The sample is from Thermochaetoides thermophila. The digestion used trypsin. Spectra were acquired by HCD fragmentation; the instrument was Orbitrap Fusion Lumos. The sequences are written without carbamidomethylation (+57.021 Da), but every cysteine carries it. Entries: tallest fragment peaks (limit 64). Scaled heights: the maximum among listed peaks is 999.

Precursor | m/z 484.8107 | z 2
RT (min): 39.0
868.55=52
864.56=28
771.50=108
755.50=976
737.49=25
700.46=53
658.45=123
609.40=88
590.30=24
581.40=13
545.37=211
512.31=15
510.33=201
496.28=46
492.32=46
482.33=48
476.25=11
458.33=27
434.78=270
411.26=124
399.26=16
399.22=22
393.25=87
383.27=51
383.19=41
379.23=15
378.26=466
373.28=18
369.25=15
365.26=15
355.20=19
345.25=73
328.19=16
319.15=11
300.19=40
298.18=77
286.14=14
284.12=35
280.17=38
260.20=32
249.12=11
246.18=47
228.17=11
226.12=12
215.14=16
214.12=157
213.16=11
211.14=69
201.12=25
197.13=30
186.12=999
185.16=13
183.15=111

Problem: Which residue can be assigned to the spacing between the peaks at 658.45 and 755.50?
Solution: A difference of 97.05 is observed; it matches proline (P), residue mass 97.05.

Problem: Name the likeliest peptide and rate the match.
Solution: NVPLSIVVK
Probability correct: 99%
Next best: none

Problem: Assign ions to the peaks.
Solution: 246.18 -> y_2, 345.25 -> y_3, 458.33 -> y_4, 545.37 -> y_5, 658.45 -> y_6, 755.50 -> y_7, 378.26 -> y_7++, 214.12 -> b_2, 228.17 -> y_2-H2O, 737.49 -> y_7-H2O, 369.25 -> y_7-H2O++, 186.12 -> a_2, 183.15 -> int(PL-CO), 185.16 -> int(IV-CO), 197.13 -> int(VP), 201.12 -> int(LS), 211.14 -> int(PL), 213.16 -> int(IV), 280.17 -> int(PLS-H2O), 298.18 -> int(PLS), 300.19 -> int(SIV), 399.26 -> int(SIVV), 411.26 -> int(PLSI), 510.33 -> int(PLSIV), 609.40 -> int(PLSIVV)

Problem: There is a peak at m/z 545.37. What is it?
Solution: m/z 545.37 is labelled y_5, which refers to the last 5 residues (SIVVK), charge 1+.